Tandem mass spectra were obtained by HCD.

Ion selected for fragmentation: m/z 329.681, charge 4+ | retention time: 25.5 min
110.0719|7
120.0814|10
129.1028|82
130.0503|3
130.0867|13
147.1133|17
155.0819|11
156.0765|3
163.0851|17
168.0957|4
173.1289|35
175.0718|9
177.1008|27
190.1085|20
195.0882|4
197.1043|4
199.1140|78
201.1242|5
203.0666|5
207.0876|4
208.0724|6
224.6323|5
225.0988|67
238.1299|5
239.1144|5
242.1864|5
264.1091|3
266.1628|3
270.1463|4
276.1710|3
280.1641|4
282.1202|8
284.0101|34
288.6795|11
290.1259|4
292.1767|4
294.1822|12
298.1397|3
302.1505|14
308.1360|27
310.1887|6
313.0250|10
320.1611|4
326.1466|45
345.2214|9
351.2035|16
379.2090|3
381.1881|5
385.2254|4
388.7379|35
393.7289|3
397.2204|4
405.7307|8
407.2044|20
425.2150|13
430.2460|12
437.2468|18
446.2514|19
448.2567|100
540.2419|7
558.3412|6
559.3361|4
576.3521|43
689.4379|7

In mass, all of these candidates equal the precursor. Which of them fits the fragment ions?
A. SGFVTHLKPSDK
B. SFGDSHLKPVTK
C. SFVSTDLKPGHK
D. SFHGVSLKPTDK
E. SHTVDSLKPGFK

Answer: E (SHTVDSLKPGFK). Totals of matched b and y ions: 1 for A, 1 for B, 2 for C, 1 for D and 15 for E.

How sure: 0.99
Peak labels:
- 110.0719: Imm-H
- 120.0814: Imm-F
- 129.1028: y1-H2O
- 130.0867: y1-NH3
- 147.1133: y1
- 155.0819: PG internal
- 173.1289: TV-CO internal
- 175.0718: DS-CO internal
- 197.1043: a2
- 201.1242: TV internal
- 203.0666: DS internal
- 207.0876: b2-H2O
- 224.6323: y4 2+
- 225.0988: b2
- 239.1144: HT internal
- 242.1864: LK internal
- 276.1710: y2-H2O
- 280.1641: y5-NH3 2+
- 288.6795: y5 2+
- 294.1822: y2
- 302.1505: PGF internal
- 308.1360: b3-H2O
- 326.1466: b3
- 345.2214: y6 2+
- 351.2035: y3
- 388.7379: y7 2+
- 397.2204: a4
- 407.2044: b4-H2O
- 425.2150: b4
- 430.2460: y4-H2O
- 437.2468: y8-H2O 2+
- 446.2514: y8 2+
- 448.2567: y4
- 540.2419: b5
- 576.3521: y5
- 689.4379: y6